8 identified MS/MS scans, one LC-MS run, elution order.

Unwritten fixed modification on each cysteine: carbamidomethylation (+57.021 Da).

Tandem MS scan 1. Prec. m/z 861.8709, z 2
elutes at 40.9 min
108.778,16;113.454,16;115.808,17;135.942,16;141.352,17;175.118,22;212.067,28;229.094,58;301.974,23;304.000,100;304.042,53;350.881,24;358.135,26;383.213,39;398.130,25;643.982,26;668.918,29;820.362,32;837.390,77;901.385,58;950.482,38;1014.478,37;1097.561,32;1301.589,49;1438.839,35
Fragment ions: [(175.12, "y1+"), (383.21, "y3+"), (901.39, "y7+"), (1014.48, "y8+"), (229.09, "b2+"), (358.14, "b3+"), (837.39, "y7-CH4SO+"), (950.48, "y8-CH4SO+"), (212.07, "b2-NH3+"), (398.13, "b4-NH3+")]
Suggested sequence: NNEGM(+15.99)FINQEM(+15.99)HAR
Match probability: 0.90
Mass error: +1.3 ppm
Matched intensity: 46%

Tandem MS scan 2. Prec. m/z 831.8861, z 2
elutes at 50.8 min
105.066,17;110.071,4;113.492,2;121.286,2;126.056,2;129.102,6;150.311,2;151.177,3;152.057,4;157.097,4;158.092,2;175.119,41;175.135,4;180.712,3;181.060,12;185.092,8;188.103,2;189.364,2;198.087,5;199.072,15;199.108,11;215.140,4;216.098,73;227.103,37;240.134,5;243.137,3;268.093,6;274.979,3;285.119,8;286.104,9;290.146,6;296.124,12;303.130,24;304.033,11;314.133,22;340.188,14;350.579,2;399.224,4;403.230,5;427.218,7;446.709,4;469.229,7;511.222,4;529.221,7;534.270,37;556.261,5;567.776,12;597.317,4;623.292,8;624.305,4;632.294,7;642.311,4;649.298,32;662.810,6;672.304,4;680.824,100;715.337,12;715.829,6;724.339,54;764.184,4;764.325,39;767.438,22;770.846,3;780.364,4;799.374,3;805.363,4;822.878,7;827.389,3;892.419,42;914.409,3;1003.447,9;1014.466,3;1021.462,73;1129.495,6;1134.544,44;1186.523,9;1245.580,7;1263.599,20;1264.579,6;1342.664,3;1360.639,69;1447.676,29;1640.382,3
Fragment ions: [(175.12, "y1+"), (290.15, "y2+"), (403.23, "y3+"), (534.27, "y4+"), (649.30, "y5+"), (764.33, "y6+"), (892.42, "y7+"), (446.71, "y7++"), (1021.46, "y8+"), (1134.54, "y9+"), (567.78, "y9++"), (1263.60, "y10+"), (632.29, "y10++"), (1360.64, "y11+"), (680.82, "y11++"), (1447.68, "y12+"), (724.34, "y12++"), (216.10, "b2+"), (303.13, "b3+"), (529.22, "b5+"), (642.31, "b6+"), (1014.47, "b9+"), (1129.50, "b10+"), (158.09, "y1-NH3+"), (1003.45, "y8-H2O+"), (1245.58, "y10-H2O+"), (623.29, "y10-H2O++"), (672.30, "y11-NH3++"), (715.34, "y12-H2O++"), (715.83, "y12-NH3++"), (198.09, "b2-H2O+"), (199.07, "b2-NH3+"), (285.12, "b3-H2O+"), (286.10, "b3-NH3+"), (624.31, "b6-H2O+"), (188.10, "a2+"), (822.88, "parent-H2O++"), (157.10, "internal SP-CO"), (185.09, "internal SP"), (199.11, "internal PE-CO"), (227.10, "internal PE"), (296.12, "internal SPE-H2O"), (314.13, "internal SPE"), (340.19, "internal PEI"), (427.22, "internal SPEI"), (469.23, "internal PEIE")]
Suggested sequence: SQSPEIEKDDMIDR
Match probability: 0.99
Mass error: +0.6 ppm
Matched intensity: 84%

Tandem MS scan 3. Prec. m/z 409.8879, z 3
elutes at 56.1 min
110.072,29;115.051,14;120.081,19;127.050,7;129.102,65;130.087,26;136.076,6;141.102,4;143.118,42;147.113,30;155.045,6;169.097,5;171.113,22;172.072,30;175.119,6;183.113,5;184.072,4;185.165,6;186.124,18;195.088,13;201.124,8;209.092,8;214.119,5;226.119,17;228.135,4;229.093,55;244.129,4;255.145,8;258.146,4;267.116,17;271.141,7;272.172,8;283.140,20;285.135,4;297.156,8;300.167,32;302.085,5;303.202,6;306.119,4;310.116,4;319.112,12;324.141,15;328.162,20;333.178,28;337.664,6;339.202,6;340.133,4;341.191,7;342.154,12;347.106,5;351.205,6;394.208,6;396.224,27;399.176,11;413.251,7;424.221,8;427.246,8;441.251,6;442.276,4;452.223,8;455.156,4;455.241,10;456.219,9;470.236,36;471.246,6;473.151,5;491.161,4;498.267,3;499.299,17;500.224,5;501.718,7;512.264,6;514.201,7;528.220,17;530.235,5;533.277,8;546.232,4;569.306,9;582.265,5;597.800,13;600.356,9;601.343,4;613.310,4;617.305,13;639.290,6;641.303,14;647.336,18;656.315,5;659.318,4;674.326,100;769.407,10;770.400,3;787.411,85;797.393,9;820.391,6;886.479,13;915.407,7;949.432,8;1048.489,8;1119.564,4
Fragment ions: [(147.11, "y1+"), (333.18, "y3+"), (470.24, "y4+"), (617.31, "y5+"), (674.33, "y6+"), (337.66, "y6++"), (787.41, "y7+"), (394.21, "y7++"), (886.48, "y8+"), (171.11, "b2+"), (228.14, "b3+"), (441.25, "b5+"), (129.10, "y1-H2O+"), (130.09, "y1-NH3+"), (258.15, "y2-H2O+"), (452.22, "y4-H2O+"), (656.32, "y6-H2O+"), (769.41, "y7-H2O+"), (424.22, "b5-NH3+"), (143.12, "a2+"), (413.25, "a5+"), (229.09, "internal GGN"), (271.14, "internal GNV"), (328.16, "internal GGNV"), (342.15, "internal GFH"), (399.18, "internal GFHG"), (455.24, "internal LGFH"), (110.07, "imm. H"), (120.08, "imm. F")]
Suggested sequence: LGGNVLGFHGEK
Match probability: 0.99
Mass error: +0.9 ppm
Matched intensity: 53%

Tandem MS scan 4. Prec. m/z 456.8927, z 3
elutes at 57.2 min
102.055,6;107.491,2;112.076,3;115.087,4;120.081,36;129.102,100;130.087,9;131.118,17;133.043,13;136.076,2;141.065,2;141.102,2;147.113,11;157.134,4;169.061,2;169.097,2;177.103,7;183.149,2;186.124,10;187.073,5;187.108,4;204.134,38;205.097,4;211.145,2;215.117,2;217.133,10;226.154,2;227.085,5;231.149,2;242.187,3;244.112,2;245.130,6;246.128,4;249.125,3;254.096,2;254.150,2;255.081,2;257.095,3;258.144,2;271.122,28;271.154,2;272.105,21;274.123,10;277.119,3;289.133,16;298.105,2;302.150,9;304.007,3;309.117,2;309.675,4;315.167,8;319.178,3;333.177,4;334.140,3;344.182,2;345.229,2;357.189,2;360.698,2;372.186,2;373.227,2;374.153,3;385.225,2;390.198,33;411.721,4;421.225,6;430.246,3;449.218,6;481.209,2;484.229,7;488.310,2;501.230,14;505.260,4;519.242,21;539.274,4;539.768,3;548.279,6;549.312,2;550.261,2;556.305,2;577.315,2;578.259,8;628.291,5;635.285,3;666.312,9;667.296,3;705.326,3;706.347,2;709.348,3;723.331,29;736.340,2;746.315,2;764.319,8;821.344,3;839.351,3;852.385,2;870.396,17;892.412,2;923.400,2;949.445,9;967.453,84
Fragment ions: [(147.11, "y1+"), (204.13, "y2+"), (333.18, "y3+"), (390.20, "y4+"), (519.24, "y5+"), (666.31, "y6+"), (723.33, "y7+"), (870.40, "y8+"), (967.45, "y9+"), (484.23, "y9++"), (548.28, "y10++"), (628.29, "y11++"), (274.12, "b2+"), (129.10, "y1-H2O+"), (130.09, "y1-NH3+"), (186.12, "y2-H2O+"), (187.11, "y2-NH3+"), (315.17, "y3-H2O+"), (372.19, "y4-H2O+"), (501.23, "y5-H2O+"), (705.33, "y7-H2O+"), (852.39, "y8-H2O+"), (949.45, "y9-H2O+"), (539.27, "y10-H2O++"), (539.77, "y10-NH3++"), (246.13, "a2+"), (169.06, "internal EG-H2O"), (177.10, "internal FG-CO"), (187.07, "internal EG"), (205.10, "internal FG"), (217.13, "internal PF-CO"), (226.15, "internal KP"), (245.13, "internal PF"), (249.13, "internal FE-CO"), (277.12, "internal FE"), (289.13, "internal CK"), (302.15, "internal PFG"), (334.14, "internal GFE"), (430.25, "internal KPFG"), (449.22, "internal PFGF"), (481.21, "internal FGFE"), (578.26, "internal PFGFE"), (635.29, "internal PFGFEG"), (102.06, "imm. E"), (120.08, "imm. F"), (133.04, "imm. C(cam)")]
Suggested sequence: LCKPFGFEGEGK
Match probability: 0.99
Mass error: +1.4 ppm
Matched intensity: 75%

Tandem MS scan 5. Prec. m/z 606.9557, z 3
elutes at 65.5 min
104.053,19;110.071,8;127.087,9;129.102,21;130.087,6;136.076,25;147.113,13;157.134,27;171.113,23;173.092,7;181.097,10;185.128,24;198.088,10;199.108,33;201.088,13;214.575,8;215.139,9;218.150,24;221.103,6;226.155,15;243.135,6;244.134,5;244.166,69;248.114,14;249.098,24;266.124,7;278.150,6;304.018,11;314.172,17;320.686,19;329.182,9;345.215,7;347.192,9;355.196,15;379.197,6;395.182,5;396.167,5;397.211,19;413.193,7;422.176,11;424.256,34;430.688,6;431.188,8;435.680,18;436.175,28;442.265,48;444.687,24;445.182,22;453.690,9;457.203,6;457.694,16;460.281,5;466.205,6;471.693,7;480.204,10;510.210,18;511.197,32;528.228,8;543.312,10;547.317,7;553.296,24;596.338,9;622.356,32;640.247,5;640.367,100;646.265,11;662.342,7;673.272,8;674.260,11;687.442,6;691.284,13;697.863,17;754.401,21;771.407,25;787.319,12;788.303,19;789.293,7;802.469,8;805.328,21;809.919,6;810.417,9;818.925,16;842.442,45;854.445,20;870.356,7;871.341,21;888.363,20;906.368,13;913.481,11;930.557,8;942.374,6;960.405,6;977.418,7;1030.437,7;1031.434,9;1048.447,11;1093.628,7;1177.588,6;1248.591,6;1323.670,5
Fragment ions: [(147.11, "y1+"), (244.17, "y2+"), (345.22, "y3+"), (442.27, "y4+"), (543.31, "y5+"), (640.37, "y6+"), (320.69, "y6++"), (771.41, "y7+"), (842.44, "y8+"), (913.48, "y9+"), (266.12, "b2+"), (413.19, "b3+"), (691.28, "b5+"), (805.33, "b6+"), (906.37, "b7+"), (453.69, "b7++"), (977.42, "b8+"), (1048.45, "b9+"), (129.10, "y1-H2O+"), (130.09, "y1-NH3+"), (226.16, "y2-H2O+"), (424.26, "y4-H2O+"), (622.36, "y6-H2O+"), (248.11, "b2-H2O+"), (249.10, "b2-NH3+"), (395.18, "b3-H2O+"), (396.17, "b3-NH3+"), (510.21, "b4-H2O+"), (511.20, "b4-NH3+"), (673.27, "b5-H2O+"), (674.26, "b5-NH3+"), (787.32, "b6-H2O+"), (788.30, "b6-NH3+"), (888.36, "b7-H2O+"), (444.69, "b7-H2O++"), (445.18, "b7-NH3++"), (480.20, "b8-H2O++"), (1030.44, "b9-H2O+"), (171.11, "internal PT-CO"), (173.09, "internal TA"), (181.10, "internal PT-H2O"), (199.11, "internal PT"), (397.21, "internal PTPT"), (104.05, "imm. M"), (110.07, "imm. H"), (136.08, "imm. Y"), (1031.43, "b9-H2O+ M+1")]
Suggested sequence: QHFDYNTAAMPTPTPK
Match probability: 0.99
Mass error: +2.5 ppm
Matched intensity: 62%
Looks chimeric with: IAELADDYKDKVIEAK/3 at m/z 607.66, with b2+ 185.13, y2+ 218.15, b3+ 314.17, y3+ 347.19, y6+ 687.44, y7+ 802.47, y8+ 930.56, y9+ 1093.63

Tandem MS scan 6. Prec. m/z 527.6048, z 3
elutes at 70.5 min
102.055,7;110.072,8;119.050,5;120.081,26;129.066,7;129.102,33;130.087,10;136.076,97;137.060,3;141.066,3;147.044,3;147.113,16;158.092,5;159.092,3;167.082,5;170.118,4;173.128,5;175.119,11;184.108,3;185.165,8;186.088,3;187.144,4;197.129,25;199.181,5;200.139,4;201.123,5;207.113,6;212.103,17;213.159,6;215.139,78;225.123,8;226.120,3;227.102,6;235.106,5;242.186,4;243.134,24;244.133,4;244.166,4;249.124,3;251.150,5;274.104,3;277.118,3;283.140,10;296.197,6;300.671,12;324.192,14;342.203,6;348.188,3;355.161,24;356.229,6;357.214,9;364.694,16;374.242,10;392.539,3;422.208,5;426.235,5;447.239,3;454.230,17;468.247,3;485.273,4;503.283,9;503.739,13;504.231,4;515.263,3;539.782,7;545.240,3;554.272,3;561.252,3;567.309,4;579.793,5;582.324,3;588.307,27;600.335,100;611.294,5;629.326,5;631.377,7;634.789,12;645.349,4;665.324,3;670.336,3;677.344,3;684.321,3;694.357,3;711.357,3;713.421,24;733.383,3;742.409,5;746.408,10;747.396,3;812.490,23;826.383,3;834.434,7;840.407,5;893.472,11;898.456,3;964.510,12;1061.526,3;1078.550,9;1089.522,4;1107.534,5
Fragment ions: [(147.11, "y1+"), (374.24, "y3+"), (503.28, "y4+"), (631.38, "y5+"), (746.41, "y6+"), (893.47, "y7+"), (447.24, "y7++"), (964.51, "y8+"), (1078.55, "y9+"), (539.78, "y9++"), (588.31, "y10++"), (392.54, "y10+++"), (243.13, "b2+"), (129.10, "y1-H2O+"), (130.09, "y1-NH3+"), (242.19, "y2-H2O+"), (356.23, "y3-H2O+"), (357.21, "y3-NH3+"), (485.27, "y4-H2O+"), (1061.53, "y9-NH3+"), (579.79, "y10-NH3++"), (225.12, "b2-H2O+"), (102.06, "a1+"), (215.14, "a2+"), (158.09, "internal NA-CO"), (184.11, "internal PN-CO"), (186.09, "internal NA"), (212.10, "internal PN"), (283.14, "internal PNA"), (545.24, "internal PNAFD"), (120.08, "imm. F"), (136.08, "imm. Y")]
Suggested sequence: ELYPNAFDKENLK
Match probability: 0.99
Mass error: +2.7 ppm
Matched intensity: 48%
Looks chimeric with: EIVLPEQVK/2 at m/z 527.81, with b3+ 342.20, y5+ 600.34, y6+ 713.42, y7+ 812.49

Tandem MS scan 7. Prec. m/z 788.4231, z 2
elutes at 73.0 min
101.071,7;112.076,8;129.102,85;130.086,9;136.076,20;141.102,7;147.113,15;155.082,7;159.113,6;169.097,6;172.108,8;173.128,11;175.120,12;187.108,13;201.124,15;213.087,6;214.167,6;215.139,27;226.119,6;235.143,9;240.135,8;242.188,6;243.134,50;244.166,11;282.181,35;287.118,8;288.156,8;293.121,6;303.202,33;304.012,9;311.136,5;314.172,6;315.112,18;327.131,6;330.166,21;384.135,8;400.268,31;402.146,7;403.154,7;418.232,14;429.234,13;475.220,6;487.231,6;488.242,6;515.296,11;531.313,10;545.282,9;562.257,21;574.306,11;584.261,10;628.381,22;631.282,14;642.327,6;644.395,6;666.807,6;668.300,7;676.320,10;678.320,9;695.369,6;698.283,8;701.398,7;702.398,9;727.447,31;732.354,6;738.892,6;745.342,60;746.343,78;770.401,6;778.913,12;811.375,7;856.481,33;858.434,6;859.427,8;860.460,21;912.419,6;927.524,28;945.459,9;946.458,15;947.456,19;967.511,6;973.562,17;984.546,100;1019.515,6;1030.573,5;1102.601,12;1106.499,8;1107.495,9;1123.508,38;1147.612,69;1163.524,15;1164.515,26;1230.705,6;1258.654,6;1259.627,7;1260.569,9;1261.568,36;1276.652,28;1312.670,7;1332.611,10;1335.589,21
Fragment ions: [(147.11, "y1+"), (244.17, "y2+"), (400.27, "y3+"), (515.30, "y4+"), (628.38, "y5+"), (727.45, "y6+"), (856.48, "y7+"), (927.52, "y8+"), (984.55, "y9+"), (1147.61, "y10+"), (574.31, "y10++"), (1276.65, "y11+"), (695.37, "y12++"), (738.89, "y13++"), (187.11, "b2+"), (429.23, "b4+"), (129.10, "y1-H2O+"), (130.09, "y1-NH3+"), (967.51, "y9-NH3+"), (1258.65, "y11-H2O+"), (1259.63, "y11-NH3+"), (169.10, "b2-H2O+"), (282.18, "b3-H2O+"), (159.11, "a2+"), (330.17, "internal SLE"), (136.08, "imm. Y")]
Suggested sequence: VSLEYGAEVIDRPK
Match probability: 0.99
Mass error: +0.8 ppm
Matched intensity: 40%

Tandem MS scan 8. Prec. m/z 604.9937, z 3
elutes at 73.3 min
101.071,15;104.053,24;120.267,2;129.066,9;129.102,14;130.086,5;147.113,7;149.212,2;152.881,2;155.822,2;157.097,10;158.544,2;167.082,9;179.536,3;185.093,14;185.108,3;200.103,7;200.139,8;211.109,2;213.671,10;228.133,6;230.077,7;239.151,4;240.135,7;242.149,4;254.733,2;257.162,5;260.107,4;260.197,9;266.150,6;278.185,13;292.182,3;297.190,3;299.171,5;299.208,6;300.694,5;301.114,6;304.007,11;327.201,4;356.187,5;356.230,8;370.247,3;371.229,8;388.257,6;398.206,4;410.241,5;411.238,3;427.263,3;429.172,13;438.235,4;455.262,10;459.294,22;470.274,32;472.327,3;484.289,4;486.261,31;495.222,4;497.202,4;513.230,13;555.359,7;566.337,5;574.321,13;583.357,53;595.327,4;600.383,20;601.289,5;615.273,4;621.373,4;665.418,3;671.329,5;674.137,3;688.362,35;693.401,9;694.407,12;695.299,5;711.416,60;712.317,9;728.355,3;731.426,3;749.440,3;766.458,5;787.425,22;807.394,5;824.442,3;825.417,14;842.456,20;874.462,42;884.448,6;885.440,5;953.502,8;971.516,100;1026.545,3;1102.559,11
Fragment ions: [(147.11, "y1+"), (260.20, "y2+"), (388.26, "y3+"), (459.29, "y4+"), (574.32, "y5+"), (688.36, "y6+"), (787.43, "y7+"), (874.46, "y8+"), (971.52, "y9+"), (486.26, "y9++"), (1102.56, "y10+"), (257.16, "b2+"), (356.23, "b3+"), (470.27, "b5+"), (583.36, "b6+"), (292.18, "b6++"), (711.42, "b7+"), (842.46, "b8+"), (1026.55, "b10+"), (129.10, "y1-H2O+"), (130.09, "y1-NH3+"), (370.25, "y3-H2O+"), (371.23, "y3-NH3+"), (953.50, "y9-H2O+"), (239.15, "b2-H2O+"), (240.14, "b2-NH3+"), (693.40, "b7-H2O+"), (824.44, "b8-H2O+"), (555.36, "a6+"), (157.10, "internal VG"), (167.08, "internal PS-H2O"), (185.09, "internal PS"), (200.10, "internal AQ"), (200.14, "internal QV-CO"), (228.13, "internal QV"), (230.08, "internal ND"), (242.15, "internal IQ"), (260.11, "internal QM"), (299.17, "internal GIQ"), (301.11, "internal NDA"), (327.20, "internal VGGI"), (398.21, "internal PSVN"), (429.17, "internal NDAQ"), (513.23, "internal PSVND"), (101.07, "imm. Q"), (104.05, "imm. M")]
Suggested sequence: KQVGGIQMPSVNDAQIK
Match probability: 0.99
Mass error: +1.6 ppm
Matched intensity: 74%

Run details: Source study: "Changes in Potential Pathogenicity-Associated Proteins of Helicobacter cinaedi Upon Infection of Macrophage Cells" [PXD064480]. The sample was obtained from Helicobacter cinaedi CCUG 18818 = ATCC BAA-847. Recorded for this sample: strain: ATCC BAA-847. enzyme=trypsin. The measurements were made on Q Exactive HF.